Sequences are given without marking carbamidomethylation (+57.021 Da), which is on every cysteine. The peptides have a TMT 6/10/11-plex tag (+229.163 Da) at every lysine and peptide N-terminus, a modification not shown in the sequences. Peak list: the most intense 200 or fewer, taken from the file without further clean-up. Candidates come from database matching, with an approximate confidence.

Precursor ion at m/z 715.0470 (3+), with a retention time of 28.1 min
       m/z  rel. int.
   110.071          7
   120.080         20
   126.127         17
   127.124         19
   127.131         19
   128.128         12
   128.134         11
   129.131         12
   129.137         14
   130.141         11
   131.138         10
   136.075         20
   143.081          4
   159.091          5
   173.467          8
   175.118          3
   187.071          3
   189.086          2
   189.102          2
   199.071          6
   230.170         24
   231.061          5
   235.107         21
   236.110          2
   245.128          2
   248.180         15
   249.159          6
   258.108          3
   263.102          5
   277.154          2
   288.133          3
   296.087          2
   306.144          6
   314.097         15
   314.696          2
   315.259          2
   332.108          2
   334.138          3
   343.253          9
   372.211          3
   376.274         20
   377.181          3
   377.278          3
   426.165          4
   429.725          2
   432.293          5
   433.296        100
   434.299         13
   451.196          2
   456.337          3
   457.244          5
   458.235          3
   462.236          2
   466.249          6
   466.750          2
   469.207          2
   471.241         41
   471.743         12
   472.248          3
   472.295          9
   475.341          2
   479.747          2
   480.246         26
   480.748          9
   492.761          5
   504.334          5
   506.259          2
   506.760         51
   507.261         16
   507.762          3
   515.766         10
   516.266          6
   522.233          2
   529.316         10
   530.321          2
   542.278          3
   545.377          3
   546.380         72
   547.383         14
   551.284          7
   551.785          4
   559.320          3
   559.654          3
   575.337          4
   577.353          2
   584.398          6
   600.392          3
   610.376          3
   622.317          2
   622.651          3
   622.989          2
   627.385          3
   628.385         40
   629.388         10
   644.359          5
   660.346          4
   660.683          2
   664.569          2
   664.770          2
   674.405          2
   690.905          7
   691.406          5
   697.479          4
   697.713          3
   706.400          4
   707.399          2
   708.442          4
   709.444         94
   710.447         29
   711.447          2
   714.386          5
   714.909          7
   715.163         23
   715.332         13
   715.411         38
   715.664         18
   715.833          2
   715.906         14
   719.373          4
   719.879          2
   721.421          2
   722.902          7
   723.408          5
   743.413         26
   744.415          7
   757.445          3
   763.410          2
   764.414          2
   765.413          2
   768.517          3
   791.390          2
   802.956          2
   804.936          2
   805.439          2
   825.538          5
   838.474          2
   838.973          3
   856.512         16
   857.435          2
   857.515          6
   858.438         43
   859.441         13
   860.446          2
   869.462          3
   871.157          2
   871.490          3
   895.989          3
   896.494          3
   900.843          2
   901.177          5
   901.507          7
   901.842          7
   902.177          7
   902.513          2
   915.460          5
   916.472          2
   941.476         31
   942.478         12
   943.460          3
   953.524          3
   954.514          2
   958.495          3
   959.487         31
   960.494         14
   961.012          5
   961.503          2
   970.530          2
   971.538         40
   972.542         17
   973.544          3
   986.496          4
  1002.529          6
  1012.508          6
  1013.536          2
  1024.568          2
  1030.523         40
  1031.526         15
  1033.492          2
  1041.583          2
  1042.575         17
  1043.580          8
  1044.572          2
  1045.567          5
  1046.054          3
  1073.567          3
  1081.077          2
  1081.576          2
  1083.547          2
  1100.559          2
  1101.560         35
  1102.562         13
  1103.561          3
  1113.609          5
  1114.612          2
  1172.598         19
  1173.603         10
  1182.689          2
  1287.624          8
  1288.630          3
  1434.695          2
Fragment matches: 376.274 y1, 433.296 y2, 546.380 y3, 709.444 y4, 856.512 y5, 971.538 y6, 1042.575 y7, 1113.609 y8, 343.253 b1, 472.295 b2, 529.316 b3, 628.385 b4, 743.413 b5, 858.438 b6, 959.487 b7, 1030.523 b8, 1101.560 b9, 1172.598 b10, 1287.624 b11, 1434.695 b12, 954.514 y6-NH3, 610.376 b4-H2O, 941.476 b7-H2O, 1012.508 b8-H2O, 1083.547 b9-H2O, 315.259 a1, 600.392 a4, 1002.529 a8, 1073.567 a9, 143.081 int AA, 187.071 int EG, 231.061 int DD, 235.107 int N[+0.9840]F-CO, 249.159 int YL-CO, 258.108 int AAN[+0.9840], 263.102 int N[+0.9840]F, 277.154 int YL, 314.097 int DDT-H2O, 332.108 int DDT, 334.138 int AN[+0.9840]F, 426.165 int N[+0.9840]FY, 120.080 F immonium, 136.075 Y immonium, 230.170 cleaved tag, 126.127 tag reporter, 127.124 tag reporter, 127.131 tag reporter, 128.128 tag reporter, 128.134 tag reporter, 129.131 tag reporter, 129.137 tag reporter, 130.141 tag reporter, 131.138 tag reporter, 236.110 int N[+0.9840]F-CO 13C, 377.278 y1 13C, 434.299 y2 13C, 530.321 b3 13C, 547.383 y3 13C, 629.388 b4 13C, 710.447 y4 13C, 711.447 y4 13C2, 744.415 b5 13C, 857.515 y5 13C, 859.441 b6 13C, 860.446 b6 13C2, 942.478 b7-H2O 13C, 960.494 b7 13C, 961.503 b7 13C2, 972.542 y6 13C, 973.544 y6 13C2, 1031.526 b8 13C, 1043.580 y7 13C, 1102.562 b9 13C, 1103.561 b9 13C2, 1114.612 y8 13C, 1173.603 b10 13C, 1288.630 b11 13C
Best hit: IEGVDDTAAAN[+0.9840]FYLGK
Confidence: confident
Alternative assignments: none
Modifications: deamidation on N11
Elemental formula: C91[13C]8H153N19[15N]2O31
Theoretical neutral mass: 2142.1250 Da
Precursor mass error: -2.7 ppm
Intensity explained: 64%

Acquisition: Sample organism: Thermochaetoides thermophila. Proteins were digested with trypsin. Fragmentation by HCD; spectra measured on Q Exactive Plus.